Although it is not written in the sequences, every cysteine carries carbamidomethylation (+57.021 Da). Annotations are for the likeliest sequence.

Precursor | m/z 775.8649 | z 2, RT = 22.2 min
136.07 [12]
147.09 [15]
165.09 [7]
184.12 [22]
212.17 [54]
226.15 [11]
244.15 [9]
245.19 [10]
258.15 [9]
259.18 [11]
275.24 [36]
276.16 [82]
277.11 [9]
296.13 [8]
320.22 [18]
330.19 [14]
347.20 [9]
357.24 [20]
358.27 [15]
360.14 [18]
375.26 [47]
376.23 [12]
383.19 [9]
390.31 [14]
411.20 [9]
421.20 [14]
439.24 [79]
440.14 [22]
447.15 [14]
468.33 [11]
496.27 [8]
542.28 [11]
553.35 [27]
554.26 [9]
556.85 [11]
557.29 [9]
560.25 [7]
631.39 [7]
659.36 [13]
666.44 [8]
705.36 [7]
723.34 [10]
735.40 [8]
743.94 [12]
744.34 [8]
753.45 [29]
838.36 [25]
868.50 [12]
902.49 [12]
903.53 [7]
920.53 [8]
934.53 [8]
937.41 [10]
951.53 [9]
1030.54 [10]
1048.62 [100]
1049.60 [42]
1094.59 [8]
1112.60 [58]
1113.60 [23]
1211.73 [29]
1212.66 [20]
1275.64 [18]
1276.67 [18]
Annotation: 147.09 (y1) | 275.24 (y2) | 390.31 (y3) | 553.35 (y4) | 666.44 (y5) | 753.45 (y6) | 868.50 (y7) | 1112.60 (y9) | 556.85 (y9++) | 1275.64 (y10) | 276.16 (b2) | 439.24 (b3) | 735.40 (y6-H2O) | 1094.59 (y9-H2O) | 258.15 (b2-H2O) | 259.18 (b2-NH3) | 421.20 (b3-H2O) | 411.20 (a3) | 136.07 (Y immonium) | 440.14 (b3 isotope) | 554.26 (y4 isotope) | 1113.60 (y9 isotope) | 1276.67 (y10 isotope)
Candidates, best first:
  M(+15.99)KYPM(+15.99)DSIYDKK - 99%
Mods: oxidation on M1 and oxidation on M5 | Calculated mass: 1549.7157 Da | Explained intensity: 43% | Bond coverage: 9 of 11 | Neutral mass: 1549.715 Da

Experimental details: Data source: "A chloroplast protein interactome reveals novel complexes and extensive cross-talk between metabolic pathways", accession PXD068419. Species: Chlamydomonas reinhardtii. Sample conditions: material: cells; genotype: expressing Venus-3xFLAG-tagged chloroplast protein; treatment: anti-FLAG affinity purification; medium: TP medium, air bubbling, 150 umol photons m-2 s-1 light; extract: FLAG pull-down eluate, in-gel tryptic digest. The digesting enzyme was trypsin. Spectra were acquired on Orbitrap Fusion Lumos. Fragment masses are of low resolution, good to about 0.5 m/z.